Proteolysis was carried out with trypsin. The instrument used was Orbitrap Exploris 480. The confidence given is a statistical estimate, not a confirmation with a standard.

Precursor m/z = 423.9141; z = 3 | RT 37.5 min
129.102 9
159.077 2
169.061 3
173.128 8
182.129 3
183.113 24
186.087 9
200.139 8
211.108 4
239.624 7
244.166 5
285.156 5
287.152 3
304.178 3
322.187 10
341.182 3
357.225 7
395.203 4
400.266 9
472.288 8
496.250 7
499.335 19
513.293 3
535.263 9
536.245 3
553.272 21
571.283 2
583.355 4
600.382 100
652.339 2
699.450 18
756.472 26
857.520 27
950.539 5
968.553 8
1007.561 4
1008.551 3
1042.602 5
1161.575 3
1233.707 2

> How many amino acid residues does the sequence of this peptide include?
It has 12 residues.

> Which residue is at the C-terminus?
Lysine (K).

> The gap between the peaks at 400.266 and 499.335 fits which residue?
A gap of 99.069 fits valine (V), residue mass 99.068.

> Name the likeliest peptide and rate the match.
* QVGQTGVTVRPK 99%

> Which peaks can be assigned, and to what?
mz,ion
129.102,y1-H2O
159.077,internal TG
186.087,internal GQ
200.139,a2
211.108,b2-NH3
244.166,y2
285.156,b3
357.225,internal TVR
395.203,b4-H2O
400.266,y3
496.250,b5-H2O
499.335,y4
513.293,y10-NH3^2
553.272,b6-H2O
571.283,b6
583.355,y5-NH3
600.382,y5
652.339,b7-H2O
699.450,y6
756.472,y7
857.520,y8
968.553,y9-NH3
1008.551,b10-H2O
1042.602,y10

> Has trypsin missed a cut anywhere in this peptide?
None were missed.

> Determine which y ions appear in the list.
y2, y3, y4, y5, y6, y7, y8 and y10.

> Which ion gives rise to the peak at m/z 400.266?
At m/z 400.266 the ion is y3, which denotes the last 3 residues (RPK), charge 1+.